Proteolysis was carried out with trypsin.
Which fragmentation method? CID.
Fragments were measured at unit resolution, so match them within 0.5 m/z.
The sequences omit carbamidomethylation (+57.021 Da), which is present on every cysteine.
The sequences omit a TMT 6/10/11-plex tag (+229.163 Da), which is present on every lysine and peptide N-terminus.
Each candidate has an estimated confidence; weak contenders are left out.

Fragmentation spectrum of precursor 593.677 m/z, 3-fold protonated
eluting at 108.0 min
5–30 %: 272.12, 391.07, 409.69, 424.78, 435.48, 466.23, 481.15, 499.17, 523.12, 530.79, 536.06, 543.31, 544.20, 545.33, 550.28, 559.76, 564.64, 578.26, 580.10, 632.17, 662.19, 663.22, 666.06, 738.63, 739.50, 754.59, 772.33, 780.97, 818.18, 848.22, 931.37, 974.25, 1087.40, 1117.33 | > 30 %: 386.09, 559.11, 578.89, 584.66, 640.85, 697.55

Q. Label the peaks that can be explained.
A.
* 272.12 = y_2 +PR
* 386.09 = y_3 +N
* 499.17 = y_4 +L
* 848.22 = y_6 +WY
* 424.78 = y_6^2
* 931.37 = b_6
* 466.23 = b_6^2
* 559.11 = b_7^2 +W
* 640.85 = b_8^2 +Y
* 697.55 = b_9^2 +L
* 754.59 = b_10^2 +N
* 550.28 = b_7-18^2
* 662.19 = y_5 or y_10^2

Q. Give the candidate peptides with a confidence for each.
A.
1. IIQSFLWYLNPR - 0.99

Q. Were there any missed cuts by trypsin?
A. No.

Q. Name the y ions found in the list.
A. y2, y3, y4 and y6.